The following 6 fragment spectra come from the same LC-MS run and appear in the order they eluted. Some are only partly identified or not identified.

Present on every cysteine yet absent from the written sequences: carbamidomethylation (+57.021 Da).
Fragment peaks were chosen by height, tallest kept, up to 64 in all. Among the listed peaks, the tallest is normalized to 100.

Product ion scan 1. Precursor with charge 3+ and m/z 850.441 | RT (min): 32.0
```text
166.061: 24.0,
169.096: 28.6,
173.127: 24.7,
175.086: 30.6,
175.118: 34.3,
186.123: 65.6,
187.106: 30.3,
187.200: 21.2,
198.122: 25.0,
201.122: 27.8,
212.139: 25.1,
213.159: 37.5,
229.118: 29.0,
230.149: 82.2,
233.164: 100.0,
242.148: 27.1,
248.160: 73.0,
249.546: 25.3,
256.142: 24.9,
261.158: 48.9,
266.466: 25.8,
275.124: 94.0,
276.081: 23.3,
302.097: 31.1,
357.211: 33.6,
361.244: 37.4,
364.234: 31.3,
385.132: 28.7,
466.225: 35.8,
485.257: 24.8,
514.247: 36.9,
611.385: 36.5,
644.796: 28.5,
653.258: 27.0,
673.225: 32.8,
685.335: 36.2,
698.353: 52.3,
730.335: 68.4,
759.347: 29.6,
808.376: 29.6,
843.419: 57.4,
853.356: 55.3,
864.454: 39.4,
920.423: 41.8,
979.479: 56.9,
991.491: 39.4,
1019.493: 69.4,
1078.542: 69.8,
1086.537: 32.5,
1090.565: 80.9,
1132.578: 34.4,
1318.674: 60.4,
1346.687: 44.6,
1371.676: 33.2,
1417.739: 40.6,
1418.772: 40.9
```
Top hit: LFTKEN(deam)DAVLVDLGNGNHHIITK
Estimated probability: 80%
Peak labels: 248.160 y(2); 361.244 y(3); 611.385 y(5); 1090.565 y(10); 1318.674 y(12); 1417.739 y(13); 261.158 b(2); 920.423 b(8); 1019.493 b(9); 1132.578 b(10); 1346.687 b(12); 230.149 y(2)-H2O; 1086.537 b(20)-NH3 2+; 233.164 a(2); 302.097 internal-N(deam)DA; 364.234 internal-HII

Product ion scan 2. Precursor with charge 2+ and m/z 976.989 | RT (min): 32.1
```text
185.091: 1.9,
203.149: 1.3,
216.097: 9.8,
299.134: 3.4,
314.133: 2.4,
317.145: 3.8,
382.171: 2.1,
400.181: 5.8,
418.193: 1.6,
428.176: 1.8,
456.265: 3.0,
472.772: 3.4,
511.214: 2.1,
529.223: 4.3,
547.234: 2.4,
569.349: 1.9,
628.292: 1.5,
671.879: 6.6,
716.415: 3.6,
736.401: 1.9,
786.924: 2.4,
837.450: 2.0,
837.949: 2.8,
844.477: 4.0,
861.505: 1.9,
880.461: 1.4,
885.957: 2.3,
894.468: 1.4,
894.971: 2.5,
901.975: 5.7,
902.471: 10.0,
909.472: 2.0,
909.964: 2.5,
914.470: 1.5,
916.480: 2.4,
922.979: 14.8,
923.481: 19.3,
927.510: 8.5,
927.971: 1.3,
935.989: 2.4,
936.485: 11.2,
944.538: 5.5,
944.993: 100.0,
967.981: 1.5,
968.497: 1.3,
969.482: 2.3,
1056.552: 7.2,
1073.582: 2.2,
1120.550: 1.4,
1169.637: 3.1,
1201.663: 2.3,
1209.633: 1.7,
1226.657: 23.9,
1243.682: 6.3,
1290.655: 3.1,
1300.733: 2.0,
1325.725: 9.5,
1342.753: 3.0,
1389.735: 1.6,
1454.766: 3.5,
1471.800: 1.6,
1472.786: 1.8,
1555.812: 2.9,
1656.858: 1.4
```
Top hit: TNTTEVGLEM(ox)QFLNRR(me2)
Estimated probability: 25%
Alternatives: TNTTEVGLEM(ox)QFLNR(me2)R 15%
The peaks do not settle the modification site.
Peak labels under the best match: 203.149 y(1); 861.505 y(6); 216.097 b(2); 317.145 b(3); 418.193 b(4); 547.234 b(5); 456.265 y(3)-NH3; 569.349 y(4)-NH3; 716.415 y(5)-NH3; 844.477 y(6)-NH3; 944.538 y(7)-CH4SO; 1073.582 y(8)-CH4SO; 1120.550 y(8)-NH3; 1243.682 y(10)-CH4SO; 1290.655 y(10)-NH3; 1342.753 y(11)-CH4SO; 1389.735 y(11)-NH3; 1471.800 y(12)-CH4SO; 299.134 b(3)-H2O; 400.181 b(4)-H2O; 529.223 b(5)-H2O; 628.292 b(6)-H2O; 944.993 prec-CH4SO 2+; 967.981 prec-H2O 2+

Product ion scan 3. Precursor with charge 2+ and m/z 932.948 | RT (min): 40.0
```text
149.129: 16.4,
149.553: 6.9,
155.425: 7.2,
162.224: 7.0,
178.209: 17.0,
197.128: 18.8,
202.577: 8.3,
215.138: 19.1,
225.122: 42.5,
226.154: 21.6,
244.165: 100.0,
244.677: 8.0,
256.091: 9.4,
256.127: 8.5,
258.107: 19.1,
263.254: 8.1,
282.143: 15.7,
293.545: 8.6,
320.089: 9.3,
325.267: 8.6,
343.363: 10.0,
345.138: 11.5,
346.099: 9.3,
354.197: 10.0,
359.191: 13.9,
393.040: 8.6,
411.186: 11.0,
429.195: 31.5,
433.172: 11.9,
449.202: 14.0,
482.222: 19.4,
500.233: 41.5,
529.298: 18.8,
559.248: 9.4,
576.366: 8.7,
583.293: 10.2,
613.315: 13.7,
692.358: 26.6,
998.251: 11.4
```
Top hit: (ac)-LSGEALM(ox)GDLQYGIDPK
Estimated probability: 40%
Peak labels: 244.165 y(2); 359.191 y(3); 529.298 y(5); 692.358 y(6); 429.195 b(4); 500.233 b(5); 613.315 b(6); 226.154 y(2)-H2O; 225.122 b(2)-H2O; 282.143 b(3)-H2O; 411.186 b(4)-H2O; 482.222 b(5)-H2O; 215.138 a(2); 258.107 internal-GEA; 320.089 internal-M(ox)GD; 345.138 internal-SGEA; 433.172 internal-LM(ox)GD; 449.202 internal-YGID

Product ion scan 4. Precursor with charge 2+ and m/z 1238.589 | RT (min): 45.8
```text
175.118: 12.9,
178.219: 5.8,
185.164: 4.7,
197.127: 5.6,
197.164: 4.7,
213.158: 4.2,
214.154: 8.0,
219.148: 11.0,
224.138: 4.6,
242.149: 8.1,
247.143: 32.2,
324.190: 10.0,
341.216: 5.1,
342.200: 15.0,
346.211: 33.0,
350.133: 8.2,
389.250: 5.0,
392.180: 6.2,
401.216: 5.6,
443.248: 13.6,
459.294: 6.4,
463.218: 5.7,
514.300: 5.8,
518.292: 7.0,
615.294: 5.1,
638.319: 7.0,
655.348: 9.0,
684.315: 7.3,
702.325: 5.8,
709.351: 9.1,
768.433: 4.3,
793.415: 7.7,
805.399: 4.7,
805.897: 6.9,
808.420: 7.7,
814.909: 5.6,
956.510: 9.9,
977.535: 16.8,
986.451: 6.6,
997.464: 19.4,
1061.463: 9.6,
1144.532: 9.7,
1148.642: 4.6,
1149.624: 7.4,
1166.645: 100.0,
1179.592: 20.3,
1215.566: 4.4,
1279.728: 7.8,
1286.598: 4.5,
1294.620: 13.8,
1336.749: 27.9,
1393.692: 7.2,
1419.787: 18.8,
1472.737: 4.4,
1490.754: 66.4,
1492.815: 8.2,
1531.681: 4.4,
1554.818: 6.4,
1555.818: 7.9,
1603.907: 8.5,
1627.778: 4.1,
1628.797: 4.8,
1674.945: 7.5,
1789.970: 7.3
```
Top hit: (fo)-VTLTDGSFHPVDSDALSFELAAR
Estimated probability: 90%
Peak labels: 175.118 y(1); 793.415 y(7); 977.535 y(9); 1179.592 y(11); 1294.620 y(12); 1393.692 y(13); 342.200 b(3); 443.248 b(4); 615.294 b(6); 702.325 b(7); 986.451 b(9); 1472.737 y(14)-H2O; 805.399 y(15)-H2O 2+; 324.190 b(3)-H2O; 684.315 b(7)-H2O; 805.897 y(15)-H2O 2+ M+1

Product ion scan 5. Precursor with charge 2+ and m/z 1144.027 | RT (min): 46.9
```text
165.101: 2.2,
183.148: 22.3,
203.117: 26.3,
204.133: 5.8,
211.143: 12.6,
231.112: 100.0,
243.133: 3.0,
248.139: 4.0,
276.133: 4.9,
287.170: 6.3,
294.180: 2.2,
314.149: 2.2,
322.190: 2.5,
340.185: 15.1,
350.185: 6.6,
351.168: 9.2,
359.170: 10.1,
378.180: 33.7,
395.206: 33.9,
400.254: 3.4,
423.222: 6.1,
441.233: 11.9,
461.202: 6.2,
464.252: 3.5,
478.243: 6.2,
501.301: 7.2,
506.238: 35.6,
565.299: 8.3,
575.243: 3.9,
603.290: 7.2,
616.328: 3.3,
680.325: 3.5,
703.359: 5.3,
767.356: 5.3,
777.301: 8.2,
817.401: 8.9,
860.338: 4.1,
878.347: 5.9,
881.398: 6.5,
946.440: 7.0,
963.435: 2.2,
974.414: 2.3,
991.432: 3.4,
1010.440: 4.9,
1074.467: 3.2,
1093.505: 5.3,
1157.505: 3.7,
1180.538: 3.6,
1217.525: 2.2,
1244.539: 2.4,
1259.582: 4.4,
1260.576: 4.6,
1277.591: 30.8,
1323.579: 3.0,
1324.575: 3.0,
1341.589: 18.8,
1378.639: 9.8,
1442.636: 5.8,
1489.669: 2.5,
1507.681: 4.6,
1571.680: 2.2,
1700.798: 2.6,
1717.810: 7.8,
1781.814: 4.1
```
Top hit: (+26)-FGFQPIETPSFENSDTLM(ox)GK
Estimated probability: 90%
Peak labels: 204.133 y(2); 351.168 y(3); 464.252 y(4); 565.299 y(5); 680.325 y(6); 767.356 y(7); 881.398 y(8); 1010.440 y(9); 1157.505 y(10); 1244.539 y(11); 1341.589 y(12); 1442.636 y(13); 1571.680 y(14); 1781.814 y(16); 231.112 b(2); 378.180 b(3); 506.238 b(4); 603.290 b(5); 287.170 y(3)-CH4SO; 400.254 y(4)-CH4SO; 501.301 y(5)-CH4SO; 616.328 y(6)-CH4SO; 703.359 y(7)-CH4SO; 817.401 y(8)-CH4SO; 1093.505 y(10)-CH4SO; 1180.538 y(11)-CH4SO; 1277.591 y(12)-CH4SO; 1323.579 y(12)-H2O; 1324.575 y(12)-NH3; 1378.639 y(13)-CH4SO; 1507.681 y(14)-CH4SO; 1717.810 y(16)-CH4SO; 946.440 y(17)-H2O 2+; 1260.576 b(11)-NH3; 203.117 a(2); 350.185 a(3); 478.243 a(4); 183.148 internal-PI-CO; 211.143 internal-PI; 243.133 internal-IE; 248.139 internal-FQ-CO; 276.133 internal-FQ; 340.185 internal-PIE; 441.233 internal-PIET; 461.202 internal-PSFE; 575.243 internal-PSFEN

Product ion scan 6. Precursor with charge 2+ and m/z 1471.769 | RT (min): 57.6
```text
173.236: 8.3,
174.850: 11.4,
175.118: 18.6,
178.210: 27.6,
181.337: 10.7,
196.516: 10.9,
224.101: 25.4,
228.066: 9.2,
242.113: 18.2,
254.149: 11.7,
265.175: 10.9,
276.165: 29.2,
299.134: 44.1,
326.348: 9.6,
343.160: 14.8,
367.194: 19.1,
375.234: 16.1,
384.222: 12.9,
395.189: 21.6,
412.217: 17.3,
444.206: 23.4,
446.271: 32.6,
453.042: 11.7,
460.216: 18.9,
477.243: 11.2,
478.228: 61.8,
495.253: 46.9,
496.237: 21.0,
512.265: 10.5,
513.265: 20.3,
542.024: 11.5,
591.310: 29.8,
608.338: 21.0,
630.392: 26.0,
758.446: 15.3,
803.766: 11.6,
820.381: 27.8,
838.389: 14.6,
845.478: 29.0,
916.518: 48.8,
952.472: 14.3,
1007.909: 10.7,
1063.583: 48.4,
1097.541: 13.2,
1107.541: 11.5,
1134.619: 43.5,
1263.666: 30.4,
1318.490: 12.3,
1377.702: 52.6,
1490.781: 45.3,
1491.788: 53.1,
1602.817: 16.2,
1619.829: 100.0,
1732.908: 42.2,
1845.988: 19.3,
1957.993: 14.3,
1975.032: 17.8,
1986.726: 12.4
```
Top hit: (ac)-QAGLTLNDIELIELNEAFASQALAVTR
Estimated probability: 85%
Peak labels: 175.118 y(1); 276.165 y(2); 375.234 y(3); 446.271 y(4); 630.392 y(6); 758.446 y(7); 845.478 y(8); 916.518 y(9); 1063.583 y(10); 1134.619 y(11); 1263.666 y(12); 1377.702 y(13); 1490.781 y(14); 1619.829 y(15); 1732.908 y(16); 1845.988 y(17); 1975.032 y(18); 242.113 b(2); 299.134 b(3); 412.217 b(4); 513.265 b(5); 1097.541 b(10); 1602.817 y(15)-NH3; 1957.993 y(18)-NH3; 224.101 b(2)-H2O; 395.189 b(4)-NH3; 495.253 b(5)-H2O; 496.237 b(5)-NH3; 608.338 b(6)-H2O; 838.389 b(8)-NH3; 384.222 a(4); 343.160 internal-LND; 444.206 internal-TLND; 1491.788 y(14) M+1

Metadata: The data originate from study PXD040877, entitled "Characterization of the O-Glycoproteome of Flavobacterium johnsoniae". The sample analysed here came from Flavobacterium johnsoniae UW101. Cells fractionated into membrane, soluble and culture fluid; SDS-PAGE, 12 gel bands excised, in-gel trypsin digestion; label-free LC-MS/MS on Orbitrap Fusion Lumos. For digestion, trypsin was used. What were the spectra measured on? Orbitrap Fusion Lumos.